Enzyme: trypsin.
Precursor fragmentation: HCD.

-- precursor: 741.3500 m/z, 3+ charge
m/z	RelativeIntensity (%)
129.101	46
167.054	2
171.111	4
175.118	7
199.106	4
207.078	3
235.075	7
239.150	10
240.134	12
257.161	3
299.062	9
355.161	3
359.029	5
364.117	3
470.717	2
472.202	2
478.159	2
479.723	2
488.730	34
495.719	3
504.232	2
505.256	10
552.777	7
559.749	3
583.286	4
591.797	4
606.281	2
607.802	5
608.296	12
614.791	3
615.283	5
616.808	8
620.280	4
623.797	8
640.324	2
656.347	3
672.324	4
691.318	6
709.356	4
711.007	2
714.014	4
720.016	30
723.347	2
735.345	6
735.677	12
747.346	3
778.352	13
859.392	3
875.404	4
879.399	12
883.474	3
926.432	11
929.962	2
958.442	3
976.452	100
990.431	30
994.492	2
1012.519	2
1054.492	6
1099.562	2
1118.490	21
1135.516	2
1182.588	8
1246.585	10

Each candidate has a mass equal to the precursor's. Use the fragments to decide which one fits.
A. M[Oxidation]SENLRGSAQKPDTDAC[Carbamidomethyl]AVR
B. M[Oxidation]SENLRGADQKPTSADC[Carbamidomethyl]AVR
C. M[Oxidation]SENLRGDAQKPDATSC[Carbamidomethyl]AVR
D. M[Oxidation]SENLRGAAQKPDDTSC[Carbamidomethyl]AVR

The answer is B, M[Oxidation]SENLRGADQKPTSADC[Carbamidomethyl]AVR. Matched b and y ions per candidate: 10 for A, 25 for B, 21 for C and 10 for D.

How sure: confident, 99%
Annotated peaks:
171.111,int. AV
175.118,y_1
199.106,int. PT
207.078,a_2
235.075,b_2
257.161,y_2-NH3
364.117,b_3
472.202,int. PTSAD
478.159,b_4
479.723,y_9-H2O++
488.730,y_9++
495.719,b_9++
505.256,y_4
552.777,y_10++
559.749,b_10++
607.802,y_11-H2O++
608.296,y_11-NH3++
614.791,b_11-H2O++
615.283,b_11-NH3++
616.808,y_11++
620.280,y_5
623.797,b_11++
672.324,b_12++
691.318,y_6
720.016,p-CH4SO+++
735.345,p-H2O+++
735.677,p-NH3+++
747.346,b_6
778.352,y_7
859.392,b_16++
875.404,b_8
879.399,y_8
926.432,b_9-CH4SO
929.962,y_17++
958.442,y_9-H2O
976.452,y_9
990.431,b_9
994.492,y_18++
1054.492,b_10-CH4SO
1118.490,b_10
1182.588,b_11-CH4SO
1246.585,b_11